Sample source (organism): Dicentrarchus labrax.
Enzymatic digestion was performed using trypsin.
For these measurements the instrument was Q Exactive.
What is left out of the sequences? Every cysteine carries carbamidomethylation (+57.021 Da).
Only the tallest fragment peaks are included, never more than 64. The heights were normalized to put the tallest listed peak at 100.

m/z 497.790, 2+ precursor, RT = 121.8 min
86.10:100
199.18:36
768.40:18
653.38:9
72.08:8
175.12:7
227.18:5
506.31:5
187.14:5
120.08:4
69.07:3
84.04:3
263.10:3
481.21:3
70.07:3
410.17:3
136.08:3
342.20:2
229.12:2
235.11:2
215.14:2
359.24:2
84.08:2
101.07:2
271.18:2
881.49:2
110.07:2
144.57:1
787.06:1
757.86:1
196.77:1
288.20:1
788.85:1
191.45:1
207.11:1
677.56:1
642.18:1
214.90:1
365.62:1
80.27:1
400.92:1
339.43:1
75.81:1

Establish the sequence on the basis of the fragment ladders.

A neutral mass of 993.565 Da follows from the precursor at m/z 497.790 with charge 2+.

y series (read from the C-terminus; start 19.018, water plus a proton):
y1 175.12: +156.10 = R
y2 288.20: +113.08 = L/I
y3 359.24: +71.04 = A
y4 506.31: +147.07 = F
y5 653.38: +147.07 = F
y6 768.40: +115.02 = D
y7 881.49: +113.09 = L/I
MH+ minus the last y ion: 113.08 = L/I

b series, N-terminal residue first, counted from a proton (1.007):
b2 227.18: +226.17 = a mass that would fit L/I + L/I
b3 342.20: +115.02 = D

The peptide that matches is IIDFFAIR, with a calculated mass of 993.565 Da. The steps do not tell L from I, so the letters chosen there are not shown by the ladders.

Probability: 99%
Peak labels: 86.10 immonium L/I, 199.18 a2, 768.40 y6, 653.38 y5, 175.12 y1, 227.18 b2, 506.31 y4, 120.08 immonium F, 263.10 DF internal, 481.21 DFFA internal, 410.17 DFF internal, 342.20 b3, 229.12 ID internal, 235.11 DF-CO internal, 359.24 y3, 271.18 y2-NH3, 881.49 y7, 288.20 y2